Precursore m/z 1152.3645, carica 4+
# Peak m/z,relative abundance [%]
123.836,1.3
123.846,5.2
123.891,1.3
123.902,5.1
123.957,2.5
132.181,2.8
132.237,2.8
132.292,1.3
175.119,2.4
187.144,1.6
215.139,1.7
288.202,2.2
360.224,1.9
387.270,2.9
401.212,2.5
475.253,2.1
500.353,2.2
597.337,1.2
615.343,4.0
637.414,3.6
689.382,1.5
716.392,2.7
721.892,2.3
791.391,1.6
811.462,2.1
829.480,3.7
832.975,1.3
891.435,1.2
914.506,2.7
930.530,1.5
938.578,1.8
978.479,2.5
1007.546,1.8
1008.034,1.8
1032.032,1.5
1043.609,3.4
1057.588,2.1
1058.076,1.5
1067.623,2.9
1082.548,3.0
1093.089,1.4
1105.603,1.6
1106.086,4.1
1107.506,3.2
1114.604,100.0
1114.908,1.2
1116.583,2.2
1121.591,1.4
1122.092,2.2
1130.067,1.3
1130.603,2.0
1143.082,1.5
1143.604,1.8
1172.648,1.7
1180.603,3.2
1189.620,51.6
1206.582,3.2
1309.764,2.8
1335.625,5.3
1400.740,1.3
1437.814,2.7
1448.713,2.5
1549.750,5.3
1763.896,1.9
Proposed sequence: EGIPPDQQWLIFAGKQLEDGRTLADYNIQK[GG]ESTLHLVLR
Probability: 0.90
Also possible: none
Elemental formula: C206H325N57O63; Monoisotopic mass: 4605.3980 Da; Matched intensity: 47%; Precursor neutral mass: 4605.429 Da; Stretches of unproven order: E1-R21, T22-L23, A24-D25, N27-I28, S32-L34
Annotated peaks: 175.119 y1 +R | 288.202 y2 +L | 387.270 y3 +V | 500.353 y4 +L | 637.414 y5 +H | 938.578 y8 +STL | 1067.623 y9 +E | 1309.764 y10 +K[GG] | 1437.814 y11 +Q | 832.975 y13^2+ +NI | 914.506 y14^2+ +Y | 1007.546 y16^2+ +AD | 1114.604 y18^2+ +TL | 1180.603 b30^3+ | 1105.603 y18-H2O^2+ | 1106.086 y18-NH3^2+ | 187.144 internal TL-CO | 215.139 internal TL

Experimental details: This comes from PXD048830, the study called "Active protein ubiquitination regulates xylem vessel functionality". Biological source: Arabidopsis thaliana. Sample conditions: material: seedling; treatment: dexamethasone (DEX); dose: 10 uM; time: 6 h; medium: Murashige and Skoog medium; extract: ubiquitin remnant (K-ε-GG) peptide immunoprecipitation. Protease used: trypsin. Peptides were fragmented with HCD and the spectra were recorded on Q Exactive Plus.